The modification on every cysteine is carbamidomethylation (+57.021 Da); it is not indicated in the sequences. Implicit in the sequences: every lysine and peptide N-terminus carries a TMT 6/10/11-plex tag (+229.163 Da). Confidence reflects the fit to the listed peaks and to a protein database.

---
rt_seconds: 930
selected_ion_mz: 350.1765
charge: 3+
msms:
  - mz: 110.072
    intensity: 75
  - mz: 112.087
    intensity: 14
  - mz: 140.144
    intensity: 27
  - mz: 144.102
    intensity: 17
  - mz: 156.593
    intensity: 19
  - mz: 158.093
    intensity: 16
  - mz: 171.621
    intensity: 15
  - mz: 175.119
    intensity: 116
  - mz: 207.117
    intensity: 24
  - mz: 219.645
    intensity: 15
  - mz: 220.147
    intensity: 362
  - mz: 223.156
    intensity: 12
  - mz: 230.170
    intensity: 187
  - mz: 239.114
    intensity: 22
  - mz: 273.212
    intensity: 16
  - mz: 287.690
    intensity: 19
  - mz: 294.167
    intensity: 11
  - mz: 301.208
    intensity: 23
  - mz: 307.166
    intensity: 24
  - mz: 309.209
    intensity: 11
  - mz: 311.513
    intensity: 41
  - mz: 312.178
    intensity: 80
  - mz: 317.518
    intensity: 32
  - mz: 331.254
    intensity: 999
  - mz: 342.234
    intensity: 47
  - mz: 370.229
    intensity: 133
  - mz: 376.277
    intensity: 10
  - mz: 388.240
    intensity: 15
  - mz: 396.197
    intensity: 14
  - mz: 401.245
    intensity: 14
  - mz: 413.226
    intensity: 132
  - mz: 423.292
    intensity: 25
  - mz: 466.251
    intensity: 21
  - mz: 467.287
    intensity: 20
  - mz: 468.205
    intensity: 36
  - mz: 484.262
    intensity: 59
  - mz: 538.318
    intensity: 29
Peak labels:
| m/z | ion |
|---|---|
| 175.119 | y1 |
| 312.178 | y2 |
| 156.593 | y2++ |
| 413.226 | y3 |
| 207.117 | y3++ |
| 484.262 | y4 |
| 301.208 | b1 |
| 468.205 | b2 |
| 158.093 | y1-NH3 |
| 294.167 | y2-H2O |
| 396.197 | y3-NH3 |
| 466.251 | y4-H2O |
| 370.229 | b2-H3PO4 |
| 538.318 | b4-H3PO4 |
| 273.212 | a1 |
| 317.518 | parent-H3PO4+++ |
| 110.072 | H immonium |
| 112.087 | R-NH3 immonium |
| 230.170 | cleaved tag |
Best hit: AS[Phospho]PATHR, probability 0.99
Molecular formula: C38[13C]4H71N13[15N]O15P | Theoretical neutral mass: 1047.5065 Da | Precursor error: +1.1 ppm | Intensity explained: 38% | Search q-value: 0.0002 | From protein: Serine/arginine repetitive matrix protein 2 (Srrm2, Q8BTI8) | Species: Mus musculus | Neutral mass: 1047.508 Da | Residues the ladder does not order: none

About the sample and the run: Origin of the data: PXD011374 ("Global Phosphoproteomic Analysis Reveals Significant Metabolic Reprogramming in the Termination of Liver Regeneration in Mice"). The sample originates from Mus musculus. Proteolysis was carried out with trypsin. For these measurements the instrument was Q Exactive Plus and fragmentation was done by HCD.